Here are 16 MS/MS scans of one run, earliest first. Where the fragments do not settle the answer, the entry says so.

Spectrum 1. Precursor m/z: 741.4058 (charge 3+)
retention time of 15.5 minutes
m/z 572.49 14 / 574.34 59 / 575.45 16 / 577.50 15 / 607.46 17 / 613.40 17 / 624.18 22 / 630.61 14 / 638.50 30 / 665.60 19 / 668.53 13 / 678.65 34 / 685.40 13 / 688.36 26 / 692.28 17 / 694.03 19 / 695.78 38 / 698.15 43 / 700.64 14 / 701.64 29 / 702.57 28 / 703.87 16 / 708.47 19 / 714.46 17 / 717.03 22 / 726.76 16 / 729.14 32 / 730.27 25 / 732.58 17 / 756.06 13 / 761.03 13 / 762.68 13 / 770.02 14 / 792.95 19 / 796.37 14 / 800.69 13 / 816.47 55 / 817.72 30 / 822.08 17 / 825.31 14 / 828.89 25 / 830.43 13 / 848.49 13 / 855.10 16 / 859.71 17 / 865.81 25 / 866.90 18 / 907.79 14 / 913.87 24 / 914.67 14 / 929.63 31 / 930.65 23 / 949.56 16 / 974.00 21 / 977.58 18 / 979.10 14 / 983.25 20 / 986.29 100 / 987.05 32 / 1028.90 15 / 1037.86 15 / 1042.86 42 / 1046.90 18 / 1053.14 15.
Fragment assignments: 574.34 = y5, 816.47 = y7, 929.63 = y8, 607.46 = b5, 848.49 = b7, 761.03 = b14++, 575.45 = y5 13C, 930.65 = y8 13C
Sequences that fit:
* HLEQVKLGSN[Deamidated]SVLNQPQTTK	long shot
* HLEQVKLGSNSVLNQPQTTK via the M+1 peak	long shot
* HLEQVKIGSNSVLNQPQTTK via the M+1 peak	long shot

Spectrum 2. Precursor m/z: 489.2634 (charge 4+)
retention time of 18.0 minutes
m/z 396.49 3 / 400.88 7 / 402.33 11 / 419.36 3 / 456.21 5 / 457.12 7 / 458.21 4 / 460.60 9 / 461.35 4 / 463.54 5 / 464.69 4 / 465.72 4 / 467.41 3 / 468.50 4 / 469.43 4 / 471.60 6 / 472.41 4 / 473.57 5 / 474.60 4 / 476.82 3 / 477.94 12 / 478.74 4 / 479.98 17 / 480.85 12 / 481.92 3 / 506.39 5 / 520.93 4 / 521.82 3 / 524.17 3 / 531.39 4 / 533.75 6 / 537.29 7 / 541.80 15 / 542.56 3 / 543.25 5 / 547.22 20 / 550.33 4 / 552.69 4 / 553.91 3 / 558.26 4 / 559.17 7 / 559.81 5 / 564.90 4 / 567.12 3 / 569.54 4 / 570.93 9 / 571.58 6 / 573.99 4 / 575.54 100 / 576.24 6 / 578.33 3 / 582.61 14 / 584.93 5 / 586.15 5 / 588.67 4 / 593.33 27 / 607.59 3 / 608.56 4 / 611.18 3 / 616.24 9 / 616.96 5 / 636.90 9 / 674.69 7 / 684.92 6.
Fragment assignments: no ion series assigned
Sequences that fit: unknown

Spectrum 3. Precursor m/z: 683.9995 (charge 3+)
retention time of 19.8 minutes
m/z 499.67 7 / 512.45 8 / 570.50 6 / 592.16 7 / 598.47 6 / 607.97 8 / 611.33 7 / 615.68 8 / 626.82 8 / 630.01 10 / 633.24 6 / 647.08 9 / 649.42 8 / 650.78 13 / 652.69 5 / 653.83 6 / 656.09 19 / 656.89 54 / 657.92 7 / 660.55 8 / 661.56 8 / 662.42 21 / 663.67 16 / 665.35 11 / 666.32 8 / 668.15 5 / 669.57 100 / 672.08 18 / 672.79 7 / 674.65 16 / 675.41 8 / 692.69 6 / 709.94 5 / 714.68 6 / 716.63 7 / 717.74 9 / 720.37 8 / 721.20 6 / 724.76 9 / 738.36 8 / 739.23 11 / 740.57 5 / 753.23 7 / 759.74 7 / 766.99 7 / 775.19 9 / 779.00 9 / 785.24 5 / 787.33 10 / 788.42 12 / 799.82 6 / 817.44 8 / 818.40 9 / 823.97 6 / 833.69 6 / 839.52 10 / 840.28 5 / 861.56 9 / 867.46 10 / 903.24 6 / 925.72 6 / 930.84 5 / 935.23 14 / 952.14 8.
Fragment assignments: 738.36 = y6, 867.46 = y7, 661.56 = b5, 952.14 = b15++
Sequences that fit:
* LKYQQNYLMEQGDYQK via the M+1 peak	toss-up

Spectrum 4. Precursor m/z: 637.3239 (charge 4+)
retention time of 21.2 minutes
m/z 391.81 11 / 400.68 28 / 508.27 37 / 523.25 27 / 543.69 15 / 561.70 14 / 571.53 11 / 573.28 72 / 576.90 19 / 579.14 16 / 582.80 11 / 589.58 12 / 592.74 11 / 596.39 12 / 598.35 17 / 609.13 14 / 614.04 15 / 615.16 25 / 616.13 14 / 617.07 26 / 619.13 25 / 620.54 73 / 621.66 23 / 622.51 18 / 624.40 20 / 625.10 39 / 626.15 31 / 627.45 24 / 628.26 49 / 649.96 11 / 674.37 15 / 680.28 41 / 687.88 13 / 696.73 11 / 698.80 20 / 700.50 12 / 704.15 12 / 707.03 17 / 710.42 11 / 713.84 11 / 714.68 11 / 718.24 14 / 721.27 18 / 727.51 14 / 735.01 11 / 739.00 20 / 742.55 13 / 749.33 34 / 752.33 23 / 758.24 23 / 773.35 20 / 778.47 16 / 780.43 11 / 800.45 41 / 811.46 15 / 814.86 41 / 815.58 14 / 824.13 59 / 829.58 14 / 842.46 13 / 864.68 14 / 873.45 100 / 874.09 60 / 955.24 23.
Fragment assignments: 508.27 = y4, 800.45 = y6, 780.43 = b15++, 824.13 = b16++, 873.45 = b17++, 955.24 = b18++, 680.28 = b19+++
Sequences that fit:
* IVGDVLGKYHPHGDASVYESM[Oxidation]VR via the M+1 peak	near certain
PTMs: oxidation on M21

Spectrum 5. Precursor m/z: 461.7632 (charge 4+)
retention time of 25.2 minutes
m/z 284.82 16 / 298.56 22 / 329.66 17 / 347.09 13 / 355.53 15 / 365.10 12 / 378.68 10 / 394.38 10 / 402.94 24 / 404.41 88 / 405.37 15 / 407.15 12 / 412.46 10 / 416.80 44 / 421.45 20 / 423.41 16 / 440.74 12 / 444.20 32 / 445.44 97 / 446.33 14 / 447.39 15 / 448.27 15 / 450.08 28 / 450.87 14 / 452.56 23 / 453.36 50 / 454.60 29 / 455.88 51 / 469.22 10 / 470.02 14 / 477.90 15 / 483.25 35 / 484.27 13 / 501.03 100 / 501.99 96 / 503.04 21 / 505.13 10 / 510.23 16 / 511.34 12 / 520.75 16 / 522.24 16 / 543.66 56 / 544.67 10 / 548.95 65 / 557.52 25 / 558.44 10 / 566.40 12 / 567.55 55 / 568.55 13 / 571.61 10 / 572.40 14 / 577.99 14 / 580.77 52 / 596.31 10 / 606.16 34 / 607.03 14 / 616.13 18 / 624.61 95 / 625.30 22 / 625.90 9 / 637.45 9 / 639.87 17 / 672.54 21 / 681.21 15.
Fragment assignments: 445.44 = y7++, 567.55 = y9++, 624.61 = y10++, 416.80 = y10+++, 543.66 = y14+++, 483.25 = b5, 596.31 = b6, 421.45 = b8++, 484.27 = b5 13C
Sequences that fit:
* SKVPALNMLYNSLHKK via the M+1 peak	very likely
* SKVPALNMLYN[Deamidated]SLHKK	long shot
A deamidated peptide is hard to tell from a heavier isotope of the unmodified one.
PTMs: none

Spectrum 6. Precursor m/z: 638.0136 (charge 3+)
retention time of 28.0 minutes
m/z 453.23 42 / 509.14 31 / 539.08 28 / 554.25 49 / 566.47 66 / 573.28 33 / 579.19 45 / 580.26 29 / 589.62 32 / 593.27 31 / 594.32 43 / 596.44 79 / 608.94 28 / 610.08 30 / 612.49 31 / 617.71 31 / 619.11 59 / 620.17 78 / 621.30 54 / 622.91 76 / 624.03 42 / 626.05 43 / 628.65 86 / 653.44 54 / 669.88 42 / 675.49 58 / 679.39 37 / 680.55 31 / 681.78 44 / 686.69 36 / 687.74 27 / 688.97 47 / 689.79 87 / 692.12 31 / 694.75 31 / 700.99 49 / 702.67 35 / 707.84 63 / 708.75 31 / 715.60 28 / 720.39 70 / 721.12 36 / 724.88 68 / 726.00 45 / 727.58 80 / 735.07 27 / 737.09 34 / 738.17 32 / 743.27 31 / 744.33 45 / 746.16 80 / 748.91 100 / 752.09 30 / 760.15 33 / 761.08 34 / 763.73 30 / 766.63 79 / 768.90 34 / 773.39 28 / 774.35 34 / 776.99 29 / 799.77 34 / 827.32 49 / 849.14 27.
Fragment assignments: 453.23 = y3, 554.25 = y4, 653.44 = y5, 766.63 = y6, 596.44 = y10++, 849.14 = y14++, 720.39 = b6, 679.39 = b12++
Sequences that fit:
* TLKTIYPQAELVTYDR via the M+1 peak	likely

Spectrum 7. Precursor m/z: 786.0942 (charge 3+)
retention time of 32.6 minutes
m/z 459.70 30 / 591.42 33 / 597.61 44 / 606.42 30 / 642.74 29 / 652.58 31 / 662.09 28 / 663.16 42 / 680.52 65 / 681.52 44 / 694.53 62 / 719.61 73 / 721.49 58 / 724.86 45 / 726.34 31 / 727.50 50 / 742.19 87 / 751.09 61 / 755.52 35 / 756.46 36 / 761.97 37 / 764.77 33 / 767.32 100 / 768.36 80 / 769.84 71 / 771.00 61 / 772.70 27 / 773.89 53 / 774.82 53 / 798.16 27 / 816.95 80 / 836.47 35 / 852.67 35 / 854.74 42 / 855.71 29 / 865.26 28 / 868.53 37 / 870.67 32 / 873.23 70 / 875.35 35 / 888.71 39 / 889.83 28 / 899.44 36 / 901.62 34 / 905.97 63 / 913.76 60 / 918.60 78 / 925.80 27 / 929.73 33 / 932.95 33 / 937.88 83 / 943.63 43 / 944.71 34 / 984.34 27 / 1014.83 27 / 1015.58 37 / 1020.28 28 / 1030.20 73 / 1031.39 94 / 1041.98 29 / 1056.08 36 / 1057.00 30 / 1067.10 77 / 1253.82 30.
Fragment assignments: 918.60 = y8, 459.70 = y8++, 899.44 = y16++, 606.42 = b12++, 663.16 = b13++, 719.61 = b14++, 1031.39 = y9 or b20++
Sequences that fit:
* TAIESGVDPKNVIIPENGQVFK via the M+1 peak	long shot
* TAIESGVDPKN[Deamidated]VIIPENGQVFK	long shot
A deamidated peptide is hard to tell from a heavier isotope of the unmodified one.

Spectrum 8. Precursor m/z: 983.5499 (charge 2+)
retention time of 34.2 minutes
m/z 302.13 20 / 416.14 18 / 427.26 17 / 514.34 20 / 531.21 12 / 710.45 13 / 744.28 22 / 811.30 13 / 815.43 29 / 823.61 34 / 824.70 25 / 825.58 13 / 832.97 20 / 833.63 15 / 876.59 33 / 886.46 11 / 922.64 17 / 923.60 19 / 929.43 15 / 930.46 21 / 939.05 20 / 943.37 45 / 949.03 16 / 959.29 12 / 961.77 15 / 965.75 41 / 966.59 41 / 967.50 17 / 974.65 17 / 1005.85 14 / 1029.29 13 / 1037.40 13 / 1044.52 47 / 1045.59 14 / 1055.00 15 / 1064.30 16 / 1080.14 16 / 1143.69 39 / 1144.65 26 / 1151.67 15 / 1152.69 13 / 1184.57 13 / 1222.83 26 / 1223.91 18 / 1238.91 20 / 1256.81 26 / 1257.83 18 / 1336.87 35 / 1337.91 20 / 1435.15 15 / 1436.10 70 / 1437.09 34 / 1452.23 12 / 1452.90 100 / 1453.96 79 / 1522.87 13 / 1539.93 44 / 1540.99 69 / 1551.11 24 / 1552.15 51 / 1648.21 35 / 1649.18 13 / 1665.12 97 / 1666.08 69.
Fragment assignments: 302.13 = y3, 416.14 = y4, 531.21 = y5, 744.28 = y7, 815.43 = y8, 943.37 = y9, 1044.52 = y10, 1143.69 = y11, 1256.81 = y12, 1452.90 = y14, 1539.93 = y15, 876.59 = y17++, 427.26 = b4, 514.34 = b5, 710.45 = b7, 823.61 = b8, 922.64 = b9, 1151.67 = b11, 1222.83 = b12, 1336.87 = b13, 1436.10 = b14, 1551.11 = b15, 1665.12 = b16, 1005.85 = b10-H2O, 974.65 = precursor-H2O++, 1045.59 = y10 13C, 1144.65 = y11 13C, 1152.69 = b11 13C, 1223.91 = b12 13C, 1257.83 = y12 13C, 1337.91 = b13 13C, 1437.09 = b14 13C, 1453.96 = y14 13C, 1666.08 = b16 13C
Sequences that fit:
* TILVSPVIVTKANVDNPDA	near certain
PTMs: none
Mass error: +3.6 ppm

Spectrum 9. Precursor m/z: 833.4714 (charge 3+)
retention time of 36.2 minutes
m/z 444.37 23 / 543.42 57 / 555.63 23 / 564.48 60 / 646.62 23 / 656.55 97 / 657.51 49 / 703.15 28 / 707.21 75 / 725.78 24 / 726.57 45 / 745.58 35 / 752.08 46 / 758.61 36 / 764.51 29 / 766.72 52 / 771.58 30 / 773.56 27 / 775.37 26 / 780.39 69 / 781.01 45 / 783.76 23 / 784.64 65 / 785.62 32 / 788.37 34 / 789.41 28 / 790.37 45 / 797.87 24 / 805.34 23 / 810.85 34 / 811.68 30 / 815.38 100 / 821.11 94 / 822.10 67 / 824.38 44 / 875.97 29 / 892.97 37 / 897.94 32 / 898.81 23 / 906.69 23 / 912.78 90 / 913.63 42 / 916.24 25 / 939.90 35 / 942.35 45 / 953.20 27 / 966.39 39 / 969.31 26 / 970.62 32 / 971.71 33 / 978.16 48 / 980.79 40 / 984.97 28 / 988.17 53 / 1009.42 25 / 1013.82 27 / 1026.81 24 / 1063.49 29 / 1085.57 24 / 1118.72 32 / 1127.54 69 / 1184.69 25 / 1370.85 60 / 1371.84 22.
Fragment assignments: 444.37 = y4, 543.42 = y5, 656.55 = y6, 784.64 = y7, 912.78 = y9, 1013.82 = y10, 764.51 = y15++, 821.11 = y16++, 1063.49 = y20++, 1127.54 = y21++, 971.71 = b8, 1085.57 = b9, 1184.69 = b10, 1370.85 = b12, 657.51 = y6 13C, 785.62 = y7 13C, 913.63 = y9 13C, 1371.84 = b12 13C
Sequences that fit:
* MLQELSRLNVADN[Deamidated]TGAKIVGVIR	toss-up
* MLQELSRLNVADNTGAKIVGVIR via the M+1 peak	long shot
* MLQELSRLN[Deamidated]VADNTGAKIVGVIR	long shot
A deamidated peptide is hard to tell from a heavier isotope of the unmodified one.

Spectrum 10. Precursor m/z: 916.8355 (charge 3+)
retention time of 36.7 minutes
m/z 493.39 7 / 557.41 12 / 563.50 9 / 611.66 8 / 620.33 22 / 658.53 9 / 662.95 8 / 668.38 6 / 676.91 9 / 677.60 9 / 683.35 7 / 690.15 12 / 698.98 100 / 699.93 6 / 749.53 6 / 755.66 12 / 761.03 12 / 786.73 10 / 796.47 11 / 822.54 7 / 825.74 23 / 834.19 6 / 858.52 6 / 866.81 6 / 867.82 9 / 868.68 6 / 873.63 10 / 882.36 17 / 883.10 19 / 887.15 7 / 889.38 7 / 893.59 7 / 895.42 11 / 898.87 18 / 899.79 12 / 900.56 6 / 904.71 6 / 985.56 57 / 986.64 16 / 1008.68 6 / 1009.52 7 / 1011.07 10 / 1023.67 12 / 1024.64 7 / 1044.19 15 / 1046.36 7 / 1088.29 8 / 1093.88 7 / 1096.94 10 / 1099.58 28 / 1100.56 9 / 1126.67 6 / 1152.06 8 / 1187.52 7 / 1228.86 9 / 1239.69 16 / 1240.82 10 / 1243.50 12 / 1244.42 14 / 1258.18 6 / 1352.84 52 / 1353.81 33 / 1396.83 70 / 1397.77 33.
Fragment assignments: 557.41 = y5, 658.53 = y6, 985.56 = y9, 493.39 = y9++, 1099.58 = y10, 1396.83 = y13, 698.98 = y13++, 755.66 = y14++, 683.35 = b6, 796.47 = b7, 1023.67 = b9, 1239.69 = b11, 620.33 = b11++, 1352.84 = b12, 676.91 = b12++, 761.03 = b14++, 825.74 = b15++, 882.36 = b16++, 1046.36 = b19++, 1096.94 = b20++, 1258.18 = b23++, 893.59 = b8-NH3, 873.63 = b16-H2O++, 986.64 = y9 13C, 1100.56 = y10 13C, 1240.82 = b11 13C, 1353.81 = b12 13C, 1397.77 = y13 13C
Sequences that fit:
* PKQSEILNISEIPAENPTETPIISK	very likely
PTMs: none
Mass error: +9.2 ppm

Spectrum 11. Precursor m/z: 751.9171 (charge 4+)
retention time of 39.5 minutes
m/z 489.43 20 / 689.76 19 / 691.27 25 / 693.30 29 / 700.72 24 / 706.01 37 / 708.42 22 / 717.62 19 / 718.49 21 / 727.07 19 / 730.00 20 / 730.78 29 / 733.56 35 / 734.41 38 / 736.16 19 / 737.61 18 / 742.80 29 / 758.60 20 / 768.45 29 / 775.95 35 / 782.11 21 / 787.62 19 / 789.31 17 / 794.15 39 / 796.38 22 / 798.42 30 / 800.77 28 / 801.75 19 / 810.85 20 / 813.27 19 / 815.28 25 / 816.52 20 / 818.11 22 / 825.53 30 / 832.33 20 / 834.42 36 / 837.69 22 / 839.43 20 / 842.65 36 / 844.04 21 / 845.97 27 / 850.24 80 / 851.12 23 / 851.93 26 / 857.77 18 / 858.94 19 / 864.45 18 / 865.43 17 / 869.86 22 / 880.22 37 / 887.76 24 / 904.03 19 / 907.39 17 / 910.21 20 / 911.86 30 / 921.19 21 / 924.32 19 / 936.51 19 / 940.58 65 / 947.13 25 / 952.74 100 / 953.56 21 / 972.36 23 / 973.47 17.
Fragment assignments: 489.43 = y4, 758.60 = y14++, 952.74 = y18++, 940.58 = y27+++, 825.53 = b9, 936.51 = b19++
Sequences that fit:
* AIGSKPASIFKGFLAPNDGMAEQAITKLK via the M+1 peak	likely

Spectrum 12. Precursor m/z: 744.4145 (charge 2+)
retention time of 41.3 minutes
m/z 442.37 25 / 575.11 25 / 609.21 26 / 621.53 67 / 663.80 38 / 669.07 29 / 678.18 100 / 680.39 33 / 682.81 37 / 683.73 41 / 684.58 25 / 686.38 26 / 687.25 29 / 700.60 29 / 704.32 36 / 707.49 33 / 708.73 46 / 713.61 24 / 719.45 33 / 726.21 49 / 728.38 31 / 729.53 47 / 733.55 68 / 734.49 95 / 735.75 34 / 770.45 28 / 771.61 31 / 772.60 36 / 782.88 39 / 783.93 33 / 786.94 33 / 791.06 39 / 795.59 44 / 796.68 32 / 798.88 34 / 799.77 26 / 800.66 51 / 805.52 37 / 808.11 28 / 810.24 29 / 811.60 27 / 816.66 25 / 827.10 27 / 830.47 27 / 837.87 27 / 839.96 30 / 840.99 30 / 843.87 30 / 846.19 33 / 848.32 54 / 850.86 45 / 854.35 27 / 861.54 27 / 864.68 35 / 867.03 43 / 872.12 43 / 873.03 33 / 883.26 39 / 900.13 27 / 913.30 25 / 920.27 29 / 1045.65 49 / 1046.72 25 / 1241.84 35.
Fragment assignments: 575.11 = y5, 1045.65 = y9, 442.37 = b4, 686.38 = b6, 1241.84 = b11, 1046.72 = y9 13C
Sequences that fit:
* EKIAPM[Oxidation]LLTDIIN via the M+1 peak	very likely
* EKIAPM[Oxidation]LLTDIIN[Deamidated]	long shot
A deamidated peptide is hard to tell from a heavier isotope of the unmodified one.
PTMs: oxidation on M6

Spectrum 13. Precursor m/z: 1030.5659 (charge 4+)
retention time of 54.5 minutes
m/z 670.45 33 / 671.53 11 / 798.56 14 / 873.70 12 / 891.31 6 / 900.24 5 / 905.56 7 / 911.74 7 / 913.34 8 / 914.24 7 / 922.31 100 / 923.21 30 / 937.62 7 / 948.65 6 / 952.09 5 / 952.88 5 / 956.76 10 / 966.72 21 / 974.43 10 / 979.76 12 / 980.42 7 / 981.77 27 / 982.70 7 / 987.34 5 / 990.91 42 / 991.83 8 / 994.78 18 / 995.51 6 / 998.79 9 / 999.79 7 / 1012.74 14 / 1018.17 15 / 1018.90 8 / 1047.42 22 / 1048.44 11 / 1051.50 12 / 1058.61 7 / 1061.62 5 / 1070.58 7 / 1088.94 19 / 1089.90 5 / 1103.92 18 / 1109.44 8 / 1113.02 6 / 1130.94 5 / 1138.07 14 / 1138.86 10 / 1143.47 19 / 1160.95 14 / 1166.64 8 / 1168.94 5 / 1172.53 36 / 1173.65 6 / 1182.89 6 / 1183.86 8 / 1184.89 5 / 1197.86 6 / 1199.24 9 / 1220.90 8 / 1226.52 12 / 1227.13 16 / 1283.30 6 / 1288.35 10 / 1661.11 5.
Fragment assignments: 670.45 = y6, 798.56 = y7, 911.74 = y8, 1197.86 = y11, 922.31 = y17++, 990.91 = y18++, 1047.42 = y19++, 1160.95 = y21++, 937.62 = y25+++, 1172.53 = y31+++, 1227.13 = y32+++, 998.79 = y9 or b27+++, 671.53 = y6 13C
Sequences that fit:
* AALGQYSYIVDKN[Deamidated]FNNLIIHPLSN[Deamidated]FSAQSIKPLALTR	long shot
* AALGQ[Deamidated]YSYIVDKNFNNLIIHPLSN[Deamidated]FSAQSIKPLALTR	long shot
* AALGQYSYIVDKNFNN[Deamidated]LIIHPLSN[Deamidated]FSAQSIKPLALTR	long shot
* AALGQYSYIVDKN[Deamidated]FNNLIIHPLSNFSAQSIKPLALTR via the M+1 peak	long shot

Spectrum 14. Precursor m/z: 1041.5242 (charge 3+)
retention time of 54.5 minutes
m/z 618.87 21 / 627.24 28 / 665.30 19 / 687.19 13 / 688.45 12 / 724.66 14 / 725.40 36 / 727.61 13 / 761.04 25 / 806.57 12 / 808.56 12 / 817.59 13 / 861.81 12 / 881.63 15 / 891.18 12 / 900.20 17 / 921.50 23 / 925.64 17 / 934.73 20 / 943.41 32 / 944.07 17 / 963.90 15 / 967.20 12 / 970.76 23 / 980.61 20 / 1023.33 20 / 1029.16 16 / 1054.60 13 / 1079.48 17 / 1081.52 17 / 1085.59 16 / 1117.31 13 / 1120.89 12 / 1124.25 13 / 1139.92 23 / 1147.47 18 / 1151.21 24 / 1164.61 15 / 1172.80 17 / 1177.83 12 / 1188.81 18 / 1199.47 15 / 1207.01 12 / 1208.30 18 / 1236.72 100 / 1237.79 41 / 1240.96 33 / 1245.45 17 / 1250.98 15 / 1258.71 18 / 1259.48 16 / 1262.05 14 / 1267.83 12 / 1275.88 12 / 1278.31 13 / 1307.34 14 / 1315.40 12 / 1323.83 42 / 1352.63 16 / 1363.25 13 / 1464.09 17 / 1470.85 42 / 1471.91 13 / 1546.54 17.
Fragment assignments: 806.57 = y8, 1236.72 = y12, 1323.83 = y13, 1470.85 = y14, 900.20 = b16++, 1208.30 = b22++, 1315.40 = b24++, 761.04 = b14-H2O++, 817.59 = b15-H2O++, 881.63 = a8, 943.41 = y18++ or b17++, 1471.91 = y14 13C
Sequences that fit:
* DFQGYKLGQTVDVSIFSPGEFVDVTGTSK via the M+1 peak	likely

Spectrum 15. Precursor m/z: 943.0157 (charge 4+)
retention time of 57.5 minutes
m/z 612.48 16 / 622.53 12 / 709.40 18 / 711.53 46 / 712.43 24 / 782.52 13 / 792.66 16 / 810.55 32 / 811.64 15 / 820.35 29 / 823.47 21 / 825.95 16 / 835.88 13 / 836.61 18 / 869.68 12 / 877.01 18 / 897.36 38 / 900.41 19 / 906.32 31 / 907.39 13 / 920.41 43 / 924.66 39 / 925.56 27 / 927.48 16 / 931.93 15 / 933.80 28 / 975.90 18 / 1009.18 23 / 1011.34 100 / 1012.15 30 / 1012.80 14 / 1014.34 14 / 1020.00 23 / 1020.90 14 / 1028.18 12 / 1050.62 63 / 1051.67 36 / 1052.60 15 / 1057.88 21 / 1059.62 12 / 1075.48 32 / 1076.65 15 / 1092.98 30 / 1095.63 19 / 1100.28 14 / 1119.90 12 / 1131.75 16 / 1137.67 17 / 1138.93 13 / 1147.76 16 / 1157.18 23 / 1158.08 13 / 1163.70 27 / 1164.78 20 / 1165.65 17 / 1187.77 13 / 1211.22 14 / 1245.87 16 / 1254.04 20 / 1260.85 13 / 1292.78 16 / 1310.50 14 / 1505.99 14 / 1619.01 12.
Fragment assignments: 622.53 = y5, 709.40 = y6, 823.47 = y7, 1292.78 = y11, 1011.34 = y17++, 1075.48 = y18++, 612.48 = b5, 711.53 = b6, 810.55 = b7, 897.36 = b8, 1260.85 = b11, 1092.98 = b19++, 906.32 = b23+++, 712.43 = b6 13C, 811.64 = b7 13C
Sequences that fit:
* NRDILVVSSYLDELKPIIDKYQIIN[Deamidated]NSVNYAR via the M+2 peak	toss-up
* NRDILVVSSYLDELKPIIDKYQIINNSVNYAR via the M+3 peak	long shot
* NRDILVVSSYLDELKPIIDKYQ[Deamidated]IINNSVNYAR via the M+2 peak	long shot
* NRDILVVSSYLDELKPIIDKYQIINN[Deamidated]SVNYAR via the M+2 peak	long shot
A deamidated peptide is hard to tell from a heavier isotope of the unmodified one.

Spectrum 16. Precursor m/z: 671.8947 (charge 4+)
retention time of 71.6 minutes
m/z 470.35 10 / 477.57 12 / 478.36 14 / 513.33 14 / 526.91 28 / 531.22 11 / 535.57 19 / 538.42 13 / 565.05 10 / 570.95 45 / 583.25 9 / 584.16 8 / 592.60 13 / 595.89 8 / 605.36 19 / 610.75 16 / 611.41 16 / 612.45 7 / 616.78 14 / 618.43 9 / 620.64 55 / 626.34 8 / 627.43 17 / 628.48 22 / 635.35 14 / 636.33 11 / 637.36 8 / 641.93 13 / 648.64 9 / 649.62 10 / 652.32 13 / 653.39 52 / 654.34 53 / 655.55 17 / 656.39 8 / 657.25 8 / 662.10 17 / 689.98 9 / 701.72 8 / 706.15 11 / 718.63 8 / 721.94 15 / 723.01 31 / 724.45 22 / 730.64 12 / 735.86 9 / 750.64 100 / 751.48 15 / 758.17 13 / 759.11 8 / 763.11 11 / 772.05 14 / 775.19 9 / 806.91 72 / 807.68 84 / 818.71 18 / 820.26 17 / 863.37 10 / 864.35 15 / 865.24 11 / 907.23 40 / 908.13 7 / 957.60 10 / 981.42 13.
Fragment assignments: 570.95 = y11++, 620.64 = y12++, 750.64 = y14++, 806.91 = y15++, 907.23 = y17++, 654.34 = y18+++, 513.33 = b5, 957.60 = b9, 772.05 = b14++, 807.68 = b15++
Sequences that fit:
* GLKDVPLFSLIM[Oxidation]LVADPLKDAIAVK via the M+2 peak	near certain
PTMs: oxidation on M12

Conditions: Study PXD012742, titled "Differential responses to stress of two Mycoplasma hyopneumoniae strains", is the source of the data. Species listed for the study: Mesomycoplasma hyopneumoniae J and Mesomycoplasma hyopneumoniae 7448. Conditions of this sample: strain: 7448; treatment: control (no stress). Proteins were digested with trypsin. MS instrument: LTQ Orbitrap Elite | fragmentation: CID. Fragment tolerance: 0.5 m/z.